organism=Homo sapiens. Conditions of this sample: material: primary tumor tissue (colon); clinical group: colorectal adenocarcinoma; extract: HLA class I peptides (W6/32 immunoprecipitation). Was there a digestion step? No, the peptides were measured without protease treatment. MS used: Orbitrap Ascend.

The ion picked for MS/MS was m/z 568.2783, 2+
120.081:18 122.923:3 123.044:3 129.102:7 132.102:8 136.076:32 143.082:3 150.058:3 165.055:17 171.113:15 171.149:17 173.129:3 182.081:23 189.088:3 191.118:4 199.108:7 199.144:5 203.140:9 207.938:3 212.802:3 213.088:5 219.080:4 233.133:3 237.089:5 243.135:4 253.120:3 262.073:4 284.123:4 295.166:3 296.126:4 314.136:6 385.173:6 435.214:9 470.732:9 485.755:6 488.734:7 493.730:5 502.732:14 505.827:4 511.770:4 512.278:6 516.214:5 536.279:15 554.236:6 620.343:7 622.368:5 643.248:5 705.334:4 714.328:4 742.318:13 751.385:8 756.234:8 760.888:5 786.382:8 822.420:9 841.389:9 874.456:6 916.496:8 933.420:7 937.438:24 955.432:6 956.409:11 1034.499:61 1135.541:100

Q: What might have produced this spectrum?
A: TPDAMKAAM(ox)AL, 99%

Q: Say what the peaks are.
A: y1 +L at 132.10, y2 +A at 203.14, y6 at 620.34, y7 +M at 751.39, y8 +A at 822.42, y10 +PD at 1034.50, b2 +TP at 199.11, b3 +D at 314.14, b4 +A at 385.17, b5 +M at 516.21, b8 +KAA at 786.38, b9 +M(ox) at 933.42, b10 2+ +A at 502.73, b3-H2O at 296.13, b10-H2O 2+ at 493.73, a2 at 171.11, prec-CH4SO 2+ at 536.28, int PDA at 284.12

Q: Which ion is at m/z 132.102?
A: m/z 132.102, ion y1, the last residue (L), charge 1+.